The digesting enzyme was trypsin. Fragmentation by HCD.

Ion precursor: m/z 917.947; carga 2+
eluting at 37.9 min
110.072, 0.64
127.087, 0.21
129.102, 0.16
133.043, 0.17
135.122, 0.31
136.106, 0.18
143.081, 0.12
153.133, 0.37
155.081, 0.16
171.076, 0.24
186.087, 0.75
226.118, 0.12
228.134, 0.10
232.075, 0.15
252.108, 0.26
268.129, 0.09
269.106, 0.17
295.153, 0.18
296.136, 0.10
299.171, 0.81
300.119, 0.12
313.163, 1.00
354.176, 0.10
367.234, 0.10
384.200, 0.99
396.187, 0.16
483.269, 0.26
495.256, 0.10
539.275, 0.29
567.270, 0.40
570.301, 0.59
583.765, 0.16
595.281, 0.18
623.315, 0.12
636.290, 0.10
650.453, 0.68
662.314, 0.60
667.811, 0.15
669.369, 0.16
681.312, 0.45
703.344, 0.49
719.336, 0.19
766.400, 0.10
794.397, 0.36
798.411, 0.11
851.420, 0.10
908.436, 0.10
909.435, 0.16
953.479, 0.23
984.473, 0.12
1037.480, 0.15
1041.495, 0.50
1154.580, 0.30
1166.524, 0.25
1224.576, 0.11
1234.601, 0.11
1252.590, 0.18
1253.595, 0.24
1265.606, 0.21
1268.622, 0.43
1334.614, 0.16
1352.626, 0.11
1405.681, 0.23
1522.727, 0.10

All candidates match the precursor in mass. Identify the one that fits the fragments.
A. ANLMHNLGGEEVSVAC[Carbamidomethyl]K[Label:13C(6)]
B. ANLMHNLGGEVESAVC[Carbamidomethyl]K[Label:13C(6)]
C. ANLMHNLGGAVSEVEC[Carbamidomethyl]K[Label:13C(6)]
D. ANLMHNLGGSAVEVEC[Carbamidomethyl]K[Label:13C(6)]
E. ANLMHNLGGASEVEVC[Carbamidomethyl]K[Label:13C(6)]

A, ANLMHNLGGEEVSVAC[Carbamidomethyl]K[Label:13C(6)]. A count of matched b and y ions gives 25 for A, 22 for B, 16 for C, 16 for D and 16 for E.

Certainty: very high
Labelled peaks: 110.072 [imm. H]; 133.043 [imm. C(cam)]; 135.122 [y1-H2O+]; 136.106 [y1-NH3+]; 153.133 [y1+]; 186.087 [b2+]; 228.134 [NL internal]; 232.075 [AC[Carbamidomethyl] internal]; 252.108 [HN internal]; 269.106 [MH internal]; 295.153 [y2-H2O+]; 296.136 [y2-NH3+]; 299.171 [b3+]; 313.163 [y2+]; 384.200 [y3+]; 483.269 [y4+]; 539.275 [a5+]; 567.270 [b5+]; 570.301 [y5+]; 583.765 [b11++]; 667.811 [b13-H2O++]; 669.369 [y6+]; 681.312 [b6+]; 703.344 [y13++]; 766.400 [a7+]; 794.397 [b7+]; 798.411 [y7+]; 851.420 [b8+]; 908.436 [b9+]; 909.435 [prec-NH3++]; 984.473 [y9+]; 1037.480 [b10+]; 1041.495 [y10+]; 1154.580 [y11+]; 1166.524 [b11+]; 1268.622 [y12+]; 1334.614 [b13-H2O+]; 1352.626 [b13+]; 1405.681 [y13+]; 1522.727 [b15+]